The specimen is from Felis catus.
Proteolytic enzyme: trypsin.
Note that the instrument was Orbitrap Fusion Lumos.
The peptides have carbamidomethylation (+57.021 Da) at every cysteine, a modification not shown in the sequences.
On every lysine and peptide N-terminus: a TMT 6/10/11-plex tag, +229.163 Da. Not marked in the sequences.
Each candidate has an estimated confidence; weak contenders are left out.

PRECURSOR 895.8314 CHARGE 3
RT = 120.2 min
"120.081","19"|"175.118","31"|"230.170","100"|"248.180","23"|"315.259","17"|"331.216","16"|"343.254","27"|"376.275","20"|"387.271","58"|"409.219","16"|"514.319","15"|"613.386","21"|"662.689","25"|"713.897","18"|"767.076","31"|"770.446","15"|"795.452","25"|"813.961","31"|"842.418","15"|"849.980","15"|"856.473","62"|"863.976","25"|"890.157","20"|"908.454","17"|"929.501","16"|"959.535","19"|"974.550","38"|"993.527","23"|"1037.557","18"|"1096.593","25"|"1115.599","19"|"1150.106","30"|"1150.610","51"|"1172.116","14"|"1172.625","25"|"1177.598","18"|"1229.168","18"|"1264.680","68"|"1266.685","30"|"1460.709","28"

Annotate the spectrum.
- immonium F, 120.08
- y1+, 175.12
- whole tag, 230.17
- a1+, 315.26
- b1+, 343.25
- y3+, 387.27
- b3+, 514.32
- b4+, 613.39
- b10++, 795.45
- y12++, 856.47
- b11++, 863.98
- prec-NH3+++, 890.16
- b12++, 929.50
- y8+, 959.54
- b7+, 974.55
- b13++, 993.53
- y9+, 1096.59
- b16++, 1150.11
- b16++ isotope, 1150.61
- y18++, 1172.12
- y18++ isotope, 1172.63

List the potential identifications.
INGVFVDKEEHMQVVDLVR
Assignment confidence: high

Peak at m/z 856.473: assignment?
The m/z 856.473 peak is y12++, meaning the last 12 residues (KEEHMQVVDLVR), charge 2+.

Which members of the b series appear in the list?
b1, b3, b4, b7, b10, b11, b12, b13 and b16.